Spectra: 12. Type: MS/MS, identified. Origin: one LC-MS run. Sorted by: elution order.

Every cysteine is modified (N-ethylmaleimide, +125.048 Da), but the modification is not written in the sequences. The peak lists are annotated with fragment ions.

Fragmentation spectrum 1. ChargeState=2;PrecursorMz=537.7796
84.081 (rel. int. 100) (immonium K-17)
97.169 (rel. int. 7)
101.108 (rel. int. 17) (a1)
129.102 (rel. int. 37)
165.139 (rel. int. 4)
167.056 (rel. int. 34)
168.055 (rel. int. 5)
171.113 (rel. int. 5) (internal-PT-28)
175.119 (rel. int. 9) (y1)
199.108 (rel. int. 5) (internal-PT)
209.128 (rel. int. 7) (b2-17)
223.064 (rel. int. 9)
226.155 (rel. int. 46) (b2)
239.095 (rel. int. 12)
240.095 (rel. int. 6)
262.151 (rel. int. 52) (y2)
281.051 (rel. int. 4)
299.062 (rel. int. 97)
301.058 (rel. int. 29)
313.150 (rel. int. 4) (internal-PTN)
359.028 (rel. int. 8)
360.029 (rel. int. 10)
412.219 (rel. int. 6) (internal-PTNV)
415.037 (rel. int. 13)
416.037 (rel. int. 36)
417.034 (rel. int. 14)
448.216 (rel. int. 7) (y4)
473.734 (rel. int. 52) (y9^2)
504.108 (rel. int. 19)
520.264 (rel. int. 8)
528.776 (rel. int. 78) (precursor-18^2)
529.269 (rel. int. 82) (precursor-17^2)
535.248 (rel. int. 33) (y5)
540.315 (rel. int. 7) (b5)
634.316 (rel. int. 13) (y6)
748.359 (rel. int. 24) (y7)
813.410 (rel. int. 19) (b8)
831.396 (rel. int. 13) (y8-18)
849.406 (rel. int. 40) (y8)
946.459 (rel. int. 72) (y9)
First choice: KPTNVSGESR [0.99]
Monoisotopic mass: 1073.5465 Da
Order not fixed by the main ion series: G7-E8

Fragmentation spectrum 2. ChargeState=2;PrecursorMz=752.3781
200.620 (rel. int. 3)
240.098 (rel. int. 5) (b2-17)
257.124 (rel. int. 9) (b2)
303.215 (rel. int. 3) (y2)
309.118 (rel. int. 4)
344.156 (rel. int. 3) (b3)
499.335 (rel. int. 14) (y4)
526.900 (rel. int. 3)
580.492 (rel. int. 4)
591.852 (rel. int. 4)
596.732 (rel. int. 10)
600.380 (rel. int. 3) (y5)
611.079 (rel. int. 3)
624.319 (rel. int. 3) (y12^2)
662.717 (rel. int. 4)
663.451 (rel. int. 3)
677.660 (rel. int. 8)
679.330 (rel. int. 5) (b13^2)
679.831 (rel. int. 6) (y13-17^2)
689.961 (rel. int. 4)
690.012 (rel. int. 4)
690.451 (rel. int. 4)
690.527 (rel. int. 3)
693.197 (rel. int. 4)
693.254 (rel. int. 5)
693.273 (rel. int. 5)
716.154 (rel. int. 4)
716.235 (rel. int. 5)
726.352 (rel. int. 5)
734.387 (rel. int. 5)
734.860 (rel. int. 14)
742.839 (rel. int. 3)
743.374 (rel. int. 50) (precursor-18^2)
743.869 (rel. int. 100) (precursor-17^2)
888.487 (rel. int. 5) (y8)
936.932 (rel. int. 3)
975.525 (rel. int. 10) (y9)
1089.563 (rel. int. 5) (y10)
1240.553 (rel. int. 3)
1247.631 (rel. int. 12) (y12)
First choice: QQSANSSNSTPVRK [0.99]
Monoisotopic mass: 1502.7437 Da
Order not fixed by the main ion series: S7-S9, P11-V12

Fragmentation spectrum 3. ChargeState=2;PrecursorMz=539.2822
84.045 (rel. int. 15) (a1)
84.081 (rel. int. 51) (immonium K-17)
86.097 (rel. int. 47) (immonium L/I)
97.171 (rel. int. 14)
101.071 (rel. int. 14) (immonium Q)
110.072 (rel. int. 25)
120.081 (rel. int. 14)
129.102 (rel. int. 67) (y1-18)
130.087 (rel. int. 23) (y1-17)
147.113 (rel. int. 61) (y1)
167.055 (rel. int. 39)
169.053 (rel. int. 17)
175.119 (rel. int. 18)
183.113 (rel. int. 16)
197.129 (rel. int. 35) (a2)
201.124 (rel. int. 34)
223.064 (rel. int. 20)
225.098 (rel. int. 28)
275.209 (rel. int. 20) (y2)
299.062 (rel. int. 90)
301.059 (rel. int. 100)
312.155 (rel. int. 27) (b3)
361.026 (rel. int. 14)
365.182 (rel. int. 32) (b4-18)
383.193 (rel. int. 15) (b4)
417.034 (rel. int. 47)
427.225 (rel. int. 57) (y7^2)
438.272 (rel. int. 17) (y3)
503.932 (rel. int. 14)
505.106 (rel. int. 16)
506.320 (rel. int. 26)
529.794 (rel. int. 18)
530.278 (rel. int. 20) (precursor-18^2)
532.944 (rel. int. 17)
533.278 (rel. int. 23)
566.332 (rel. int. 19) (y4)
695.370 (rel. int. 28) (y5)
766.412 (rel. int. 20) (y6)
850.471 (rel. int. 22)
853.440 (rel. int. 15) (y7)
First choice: [-17.0265]-QLSAEQYKK [0.99]
Monoisotopic mass: 1076.5502 Da
Order not fixed by the main ion series: Q1-L2

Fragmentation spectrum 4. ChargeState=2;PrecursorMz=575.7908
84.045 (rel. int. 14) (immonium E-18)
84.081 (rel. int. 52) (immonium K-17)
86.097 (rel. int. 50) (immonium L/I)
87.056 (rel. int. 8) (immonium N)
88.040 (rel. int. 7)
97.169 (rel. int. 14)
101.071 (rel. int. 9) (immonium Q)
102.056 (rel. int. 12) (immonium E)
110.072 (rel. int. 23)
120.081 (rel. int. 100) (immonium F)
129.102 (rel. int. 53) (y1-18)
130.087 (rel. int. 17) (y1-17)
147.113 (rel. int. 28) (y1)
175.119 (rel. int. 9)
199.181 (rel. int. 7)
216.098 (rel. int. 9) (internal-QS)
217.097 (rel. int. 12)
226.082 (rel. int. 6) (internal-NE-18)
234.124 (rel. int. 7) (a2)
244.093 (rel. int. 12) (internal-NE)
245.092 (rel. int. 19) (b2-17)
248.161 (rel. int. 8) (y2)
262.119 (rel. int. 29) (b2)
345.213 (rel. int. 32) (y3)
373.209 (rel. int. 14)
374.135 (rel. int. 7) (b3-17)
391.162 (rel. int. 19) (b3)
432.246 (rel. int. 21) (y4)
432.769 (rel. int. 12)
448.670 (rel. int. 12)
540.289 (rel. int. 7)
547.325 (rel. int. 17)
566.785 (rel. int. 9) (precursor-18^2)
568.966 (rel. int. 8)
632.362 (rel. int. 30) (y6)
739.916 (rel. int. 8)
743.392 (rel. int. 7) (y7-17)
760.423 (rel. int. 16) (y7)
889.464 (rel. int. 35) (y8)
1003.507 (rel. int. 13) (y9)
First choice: FNEQSLSPTK [0.99]
Monoisotopic mass: 1149.5666 Da
Order not fixed by the main ion series: S5-L6

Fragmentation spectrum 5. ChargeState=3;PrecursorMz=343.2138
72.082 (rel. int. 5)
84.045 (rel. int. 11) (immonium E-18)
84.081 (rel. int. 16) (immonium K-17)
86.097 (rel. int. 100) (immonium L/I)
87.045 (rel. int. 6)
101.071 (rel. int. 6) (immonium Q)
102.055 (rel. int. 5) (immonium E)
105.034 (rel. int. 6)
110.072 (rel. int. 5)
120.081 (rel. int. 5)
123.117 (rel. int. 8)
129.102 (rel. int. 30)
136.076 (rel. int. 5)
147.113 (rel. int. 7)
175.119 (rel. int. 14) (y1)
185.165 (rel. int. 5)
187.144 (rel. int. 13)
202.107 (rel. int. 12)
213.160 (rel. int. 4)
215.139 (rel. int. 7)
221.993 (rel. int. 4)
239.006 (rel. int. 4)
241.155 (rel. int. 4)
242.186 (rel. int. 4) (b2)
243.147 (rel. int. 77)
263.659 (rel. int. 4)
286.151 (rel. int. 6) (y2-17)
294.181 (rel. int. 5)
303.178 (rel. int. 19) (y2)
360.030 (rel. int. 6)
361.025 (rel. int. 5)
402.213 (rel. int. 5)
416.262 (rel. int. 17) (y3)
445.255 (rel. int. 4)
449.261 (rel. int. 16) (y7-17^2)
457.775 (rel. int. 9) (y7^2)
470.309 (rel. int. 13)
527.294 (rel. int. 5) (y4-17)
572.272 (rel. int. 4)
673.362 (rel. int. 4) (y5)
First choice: LKLEQLQR [0.99]
Monoisotopic mass: 1026.6186 Da
Order not fixed by the main ion series: E4-Q5

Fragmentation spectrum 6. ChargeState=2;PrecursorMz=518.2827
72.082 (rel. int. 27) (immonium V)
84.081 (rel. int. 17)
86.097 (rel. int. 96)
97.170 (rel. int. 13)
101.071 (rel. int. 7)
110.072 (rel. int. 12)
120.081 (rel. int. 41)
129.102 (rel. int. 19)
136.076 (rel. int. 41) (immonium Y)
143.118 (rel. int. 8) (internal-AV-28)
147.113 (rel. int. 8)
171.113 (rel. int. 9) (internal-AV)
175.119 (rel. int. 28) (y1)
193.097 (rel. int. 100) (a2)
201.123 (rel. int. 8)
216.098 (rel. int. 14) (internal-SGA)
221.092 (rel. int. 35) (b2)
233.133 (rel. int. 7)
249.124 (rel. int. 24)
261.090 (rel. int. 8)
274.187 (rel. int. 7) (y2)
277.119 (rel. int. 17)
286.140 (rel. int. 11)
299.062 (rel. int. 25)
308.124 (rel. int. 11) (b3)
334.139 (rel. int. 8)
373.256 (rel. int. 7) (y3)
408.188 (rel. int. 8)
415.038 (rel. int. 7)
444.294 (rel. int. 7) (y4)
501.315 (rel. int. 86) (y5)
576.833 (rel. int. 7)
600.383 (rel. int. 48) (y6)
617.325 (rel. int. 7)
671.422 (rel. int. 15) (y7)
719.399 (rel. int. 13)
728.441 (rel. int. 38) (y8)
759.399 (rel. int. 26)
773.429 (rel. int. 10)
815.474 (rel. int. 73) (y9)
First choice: GYSGAVGAVVR [0.99]
Monoisotopic mass: 1034.5509 Da
Order not fixed by the main ion series: G1-Y2

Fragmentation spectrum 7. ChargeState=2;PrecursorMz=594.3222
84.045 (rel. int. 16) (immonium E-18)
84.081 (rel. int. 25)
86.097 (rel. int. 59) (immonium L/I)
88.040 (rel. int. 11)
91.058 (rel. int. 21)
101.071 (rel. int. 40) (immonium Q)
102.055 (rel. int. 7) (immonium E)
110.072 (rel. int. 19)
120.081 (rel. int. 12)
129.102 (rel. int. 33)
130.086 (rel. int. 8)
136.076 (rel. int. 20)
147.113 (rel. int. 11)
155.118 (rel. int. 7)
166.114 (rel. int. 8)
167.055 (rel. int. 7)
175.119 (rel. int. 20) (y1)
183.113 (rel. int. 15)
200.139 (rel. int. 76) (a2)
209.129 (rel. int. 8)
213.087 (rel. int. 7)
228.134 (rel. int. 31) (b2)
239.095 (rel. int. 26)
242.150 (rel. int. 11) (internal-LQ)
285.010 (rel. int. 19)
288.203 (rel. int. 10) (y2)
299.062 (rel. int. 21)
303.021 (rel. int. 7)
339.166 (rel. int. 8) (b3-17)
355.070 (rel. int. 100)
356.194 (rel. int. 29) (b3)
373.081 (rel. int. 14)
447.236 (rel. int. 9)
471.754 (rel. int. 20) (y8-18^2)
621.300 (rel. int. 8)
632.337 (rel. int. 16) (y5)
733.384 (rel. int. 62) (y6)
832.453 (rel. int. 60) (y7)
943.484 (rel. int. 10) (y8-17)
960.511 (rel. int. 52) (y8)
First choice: NLQVTTNELR [0.99]
Monoisotopic mass: 1186.6306 Da
Order not fixed by the main ion series: N1-L2, T6-E8

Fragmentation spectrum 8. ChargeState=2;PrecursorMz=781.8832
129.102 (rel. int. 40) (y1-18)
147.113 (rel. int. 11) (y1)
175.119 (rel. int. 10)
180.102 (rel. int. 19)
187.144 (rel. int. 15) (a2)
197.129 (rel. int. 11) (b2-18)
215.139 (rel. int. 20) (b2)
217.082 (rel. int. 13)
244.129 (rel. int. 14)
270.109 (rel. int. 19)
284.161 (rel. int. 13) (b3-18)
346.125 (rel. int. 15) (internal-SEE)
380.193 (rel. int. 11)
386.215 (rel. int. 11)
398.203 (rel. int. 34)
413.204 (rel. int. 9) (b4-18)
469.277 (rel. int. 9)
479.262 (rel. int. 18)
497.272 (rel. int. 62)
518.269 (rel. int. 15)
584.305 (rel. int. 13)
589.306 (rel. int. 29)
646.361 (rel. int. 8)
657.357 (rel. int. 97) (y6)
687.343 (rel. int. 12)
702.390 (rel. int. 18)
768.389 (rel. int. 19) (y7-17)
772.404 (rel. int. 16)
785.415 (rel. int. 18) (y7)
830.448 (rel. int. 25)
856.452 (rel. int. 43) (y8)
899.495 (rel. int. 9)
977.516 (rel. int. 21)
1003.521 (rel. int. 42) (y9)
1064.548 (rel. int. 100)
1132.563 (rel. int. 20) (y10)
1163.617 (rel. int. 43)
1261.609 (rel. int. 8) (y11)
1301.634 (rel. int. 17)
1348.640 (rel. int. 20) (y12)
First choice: LTSEEFAQPNAEVK [0.90]
Monoisotopic mass: 1561.7624 Da
Order not fixed by the main ion series: L1-T2, P9-V13
Probably co-isolated: IM[+15.9949]SDAEIVAETPGGR/2 at m/z 781.38, with y1 175.119, y4 386.215, y7 687.343, y9 899.495, y13 1301.634

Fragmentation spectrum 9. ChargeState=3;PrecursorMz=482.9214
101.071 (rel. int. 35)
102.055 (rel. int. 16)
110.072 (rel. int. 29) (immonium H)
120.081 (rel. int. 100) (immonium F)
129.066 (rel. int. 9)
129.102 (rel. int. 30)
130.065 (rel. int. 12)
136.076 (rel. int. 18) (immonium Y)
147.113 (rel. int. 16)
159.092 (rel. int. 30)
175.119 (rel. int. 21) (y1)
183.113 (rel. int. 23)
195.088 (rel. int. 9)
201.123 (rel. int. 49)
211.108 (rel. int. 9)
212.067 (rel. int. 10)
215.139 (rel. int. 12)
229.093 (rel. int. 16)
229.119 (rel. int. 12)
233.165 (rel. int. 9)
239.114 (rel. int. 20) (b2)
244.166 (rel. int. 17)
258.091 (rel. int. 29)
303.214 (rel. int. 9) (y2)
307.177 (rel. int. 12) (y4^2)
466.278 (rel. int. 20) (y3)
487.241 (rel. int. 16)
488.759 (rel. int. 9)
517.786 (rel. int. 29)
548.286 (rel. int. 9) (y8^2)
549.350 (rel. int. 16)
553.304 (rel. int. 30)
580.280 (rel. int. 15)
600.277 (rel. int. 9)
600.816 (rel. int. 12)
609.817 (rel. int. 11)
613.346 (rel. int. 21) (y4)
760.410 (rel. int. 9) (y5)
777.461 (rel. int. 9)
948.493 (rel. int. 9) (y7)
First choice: THIFSTFFYKR [0.99]
Monoisotopic mass: 1445.7456 Da
Order not fixed by the main ion series: T1-H2, S5-T6

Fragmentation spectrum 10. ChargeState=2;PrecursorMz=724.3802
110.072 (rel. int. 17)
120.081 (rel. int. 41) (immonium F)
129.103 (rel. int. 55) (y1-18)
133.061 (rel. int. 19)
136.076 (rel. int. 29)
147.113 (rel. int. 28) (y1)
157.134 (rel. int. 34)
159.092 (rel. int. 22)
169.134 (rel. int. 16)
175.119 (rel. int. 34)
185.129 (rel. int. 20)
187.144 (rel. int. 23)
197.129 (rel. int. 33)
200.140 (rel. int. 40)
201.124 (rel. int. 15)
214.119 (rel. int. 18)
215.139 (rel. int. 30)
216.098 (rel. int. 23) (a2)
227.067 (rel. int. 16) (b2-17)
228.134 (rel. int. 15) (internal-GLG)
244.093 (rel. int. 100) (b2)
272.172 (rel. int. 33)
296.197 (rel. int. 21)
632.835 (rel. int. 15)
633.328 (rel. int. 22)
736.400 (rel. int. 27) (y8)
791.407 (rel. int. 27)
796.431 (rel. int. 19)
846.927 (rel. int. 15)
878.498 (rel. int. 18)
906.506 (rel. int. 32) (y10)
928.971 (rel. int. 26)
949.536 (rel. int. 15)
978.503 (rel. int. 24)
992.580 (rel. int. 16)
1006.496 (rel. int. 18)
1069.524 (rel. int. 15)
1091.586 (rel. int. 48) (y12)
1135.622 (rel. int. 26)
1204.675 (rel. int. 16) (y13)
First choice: DQIGQGLGFSIAGGK [0.90]
Monoisotopic mass: 1446.7467 Da
Order not fixed by the main ion series: D1-Q2, G4-Q5, G6-L7, G8-G14

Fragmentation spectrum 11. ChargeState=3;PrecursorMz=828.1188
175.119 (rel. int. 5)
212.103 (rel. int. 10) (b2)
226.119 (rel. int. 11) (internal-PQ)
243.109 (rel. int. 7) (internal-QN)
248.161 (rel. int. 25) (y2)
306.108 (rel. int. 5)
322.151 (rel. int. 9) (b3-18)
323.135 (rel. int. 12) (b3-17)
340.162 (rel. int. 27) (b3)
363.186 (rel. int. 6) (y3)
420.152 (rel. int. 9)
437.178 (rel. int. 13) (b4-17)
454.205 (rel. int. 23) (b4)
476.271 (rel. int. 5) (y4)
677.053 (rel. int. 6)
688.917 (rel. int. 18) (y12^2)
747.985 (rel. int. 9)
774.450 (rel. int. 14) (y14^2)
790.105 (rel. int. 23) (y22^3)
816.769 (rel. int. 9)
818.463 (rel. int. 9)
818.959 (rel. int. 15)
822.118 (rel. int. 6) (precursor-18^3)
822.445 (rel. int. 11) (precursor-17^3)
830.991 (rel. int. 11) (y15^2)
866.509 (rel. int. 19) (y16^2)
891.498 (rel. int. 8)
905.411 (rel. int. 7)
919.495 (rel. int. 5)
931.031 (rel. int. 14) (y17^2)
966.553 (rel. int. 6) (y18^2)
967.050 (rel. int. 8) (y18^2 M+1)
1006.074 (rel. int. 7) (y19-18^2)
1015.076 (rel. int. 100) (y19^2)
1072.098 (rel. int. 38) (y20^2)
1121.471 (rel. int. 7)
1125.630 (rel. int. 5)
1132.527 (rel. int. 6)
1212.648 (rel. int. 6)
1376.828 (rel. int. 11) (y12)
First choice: NPQNPAEALGNPPQRPLIVLDTK [0.99]
Monoisotopic mass: 2481.3340 Da
Order not fixed by the main ion series: G10-N11, P12-V19, T22-K23

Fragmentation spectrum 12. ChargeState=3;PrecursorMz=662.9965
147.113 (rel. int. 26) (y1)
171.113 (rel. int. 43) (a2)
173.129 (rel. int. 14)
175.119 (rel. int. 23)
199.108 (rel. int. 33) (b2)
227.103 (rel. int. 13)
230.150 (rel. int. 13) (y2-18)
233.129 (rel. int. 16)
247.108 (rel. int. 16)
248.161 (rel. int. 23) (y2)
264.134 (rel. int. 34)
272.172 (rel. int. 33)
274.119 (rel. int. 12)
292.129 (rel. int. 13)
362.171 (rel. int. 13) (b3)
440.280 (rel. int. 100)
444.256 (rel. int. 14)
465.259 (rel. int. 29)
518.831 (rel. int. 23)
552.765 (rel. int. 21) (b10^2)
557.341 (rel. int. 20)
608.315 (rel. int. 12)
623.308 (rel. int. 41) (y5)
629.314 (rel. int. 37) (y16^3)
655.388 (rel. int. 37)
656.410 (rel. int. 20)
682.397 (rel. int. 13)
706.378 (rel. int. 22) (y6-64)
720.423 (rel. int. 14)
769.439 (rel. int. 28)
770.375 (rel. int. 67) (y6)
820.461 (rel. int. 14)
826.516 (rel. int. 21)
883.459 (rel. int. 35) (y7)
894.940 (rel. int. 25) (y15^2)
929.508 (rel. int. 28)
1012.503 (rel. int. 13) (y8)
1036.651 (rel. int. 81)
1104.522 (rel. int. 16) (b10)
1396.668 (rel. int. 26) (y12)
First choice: TPYTKPSAEELFDM[+15.9949]LTK [0.99]
Monoisotopic mass: 1985.9656 Da
Order not fixed by the main ion series: T4-K5, P6-E9, D13-L15

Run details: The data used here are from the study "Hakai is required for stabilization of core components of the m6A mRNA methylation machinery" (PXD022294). The sample under study is from Drosophila melanogaster. S2R+ cells depleted by dsRNA over 6 days, MG132 for 6 h before RIPA lysis; SILAC heavy/light lysates mixed 1:1, in-gel trypsin digestion, C18 StageTips; LC-MS/MS on Q Exactive Plus, MaxQuant quantification. Conditions of this sample: strain: S2R+; material: cells; genotype: control knockdown (lacZ dsRNA). Digestion of the proteins employed trypsin. Mass spectrometer Q Exactive Plus, fragmentation HCD.